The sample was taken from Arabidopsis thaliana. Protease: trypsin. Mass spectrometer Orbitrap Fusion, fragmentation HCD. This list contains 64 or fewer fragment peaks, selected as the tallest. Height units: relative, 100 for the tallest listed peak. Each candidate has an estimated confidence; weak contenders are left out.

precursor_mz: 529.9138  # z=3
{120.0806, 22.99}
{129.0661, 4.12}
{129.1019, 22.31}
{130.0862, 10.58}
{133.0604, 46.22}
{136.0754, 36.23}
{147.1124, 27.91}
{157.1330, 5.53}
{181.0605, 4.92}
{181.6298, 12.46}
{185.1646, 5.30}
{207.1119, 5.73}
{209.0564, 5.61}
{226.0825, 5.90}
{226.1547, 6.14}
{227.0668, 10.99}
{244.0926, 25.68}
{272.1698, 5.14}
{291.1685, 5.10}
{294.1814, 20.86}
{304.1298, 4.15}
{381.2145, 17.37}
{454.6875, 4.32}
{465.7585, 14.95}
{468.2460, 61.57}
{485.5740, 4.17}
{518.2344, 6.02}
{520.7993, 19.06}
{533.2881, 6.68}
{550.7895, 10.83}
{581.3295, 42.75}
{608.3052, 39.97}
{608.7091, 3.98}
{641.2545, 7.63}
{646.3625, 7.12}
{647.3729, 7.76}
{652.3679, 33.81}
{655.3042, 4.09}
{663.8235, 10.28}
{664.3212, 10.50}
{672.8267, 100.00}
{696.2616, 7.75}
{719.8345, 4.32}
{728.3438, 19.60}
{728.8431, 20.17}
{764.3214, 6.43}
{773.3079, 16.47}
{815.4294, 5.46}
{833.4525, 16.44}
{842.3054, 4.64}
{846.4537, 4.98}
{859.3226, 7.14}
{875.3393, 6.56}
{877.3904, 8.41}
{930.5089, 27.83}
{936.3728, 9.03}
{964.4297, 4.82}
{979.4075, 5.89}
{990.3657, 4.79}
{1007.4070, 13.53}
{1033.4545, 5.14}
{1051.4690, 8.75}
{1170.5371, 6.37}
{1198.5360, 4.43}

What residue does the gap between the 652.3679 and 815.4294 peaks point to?
The two peaks differ by 163.0615; this matches tyrosine (Y), residue mass 163.0633.

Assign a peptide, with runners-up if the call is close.
DQEDREYAISSFK (firm, 99%)

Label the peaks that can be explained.
imm. F (120.0806), y1-H2O (129.1019), y1-NH3 (130.0862), imm. Y (136.0754), y1 (147.1124), b2-H2O (226.0825), b2-NH3 (227.0668), b2 (244.0926), y5²⁺ (291.1685), y2 (294.1814), y3 (381.2145), y4 (468.2460), y9²⁺ (550.7895), y5 (581.3295), y10²⁺ (608.3052), y6 (652.3679), y11-H2O²⁺ (663.8235), y11-H2O²⁺ 13C (664.3212), y11²⁺ (672.8267), y12-NH3²⁺ (728.3438), y12-NH3²⁺ 13C (728.8431), b6 (773.3079), y7 (815.4294), b7 (936.3728), a8 (979.4075), b8 (1007.4070)